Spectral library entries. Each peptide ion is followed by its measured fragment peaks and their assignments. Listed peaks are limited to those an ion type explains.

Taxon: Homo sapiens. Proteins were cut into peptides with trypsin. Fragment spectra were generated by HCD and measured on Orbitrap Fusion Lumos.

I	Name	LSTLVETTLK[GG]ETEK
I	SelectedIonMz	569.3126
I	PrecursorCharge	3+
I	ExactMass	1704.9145
147.11;22 (y1)
173.13;42 (a2)
201.12;40 (b2)
215.14;33 (internal TL)
284.16;33 (b3-H2O)
646.34;40 (y10²⁺)
748.38;92 (y5)
861.46;55 (y6)
962.51;38 (y7)
1063.56;91 (y8)
1192.60;100 (y9)
1291.67;35 (y10)
$$$$
Reliability: firm

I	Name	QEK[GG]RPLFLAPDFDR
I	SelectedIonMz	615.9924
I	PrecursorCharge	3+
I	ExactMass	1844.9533
175.12;20 (y1)
261.16;7 (internal LF)
325.15;36 (y5²⁺)
360.67;6 (y6²⁺)
425.24;5 (b6-NH3²⁺)
437.22;24 (y3)
498.77;11 (b7-NH3²⁺)
552.24;11 (y4)
554.82;7 (b8-H2O²⁺)
555.32;11 (b8-NH3²⁺)
590.34;8 (b9-H2O²⁺)
590.83;11 (b9-NH3²⁺)
609.99;100 (prec-H2O³⁺)
649.30;95 (y5)
673.87;7 (y11²⁺)
696.38;9 (b11-H2O²⁺)
720.33;45 (y6)
794.94;16 (y12²⁺)
827.42;7 (b13-H2O²⁺)
833.42;23 (y7)
849.46;9 (b6-NH3)
850.45;7 (y13-H2O²⁺)
980.48;11 (y8)
996.53;16 (b7-NH3)
1109.61;8 (b8-NH3)
1180.65;9 (b9-NH3)
1190.62;6 (y10)
$$$$
Reliability: firm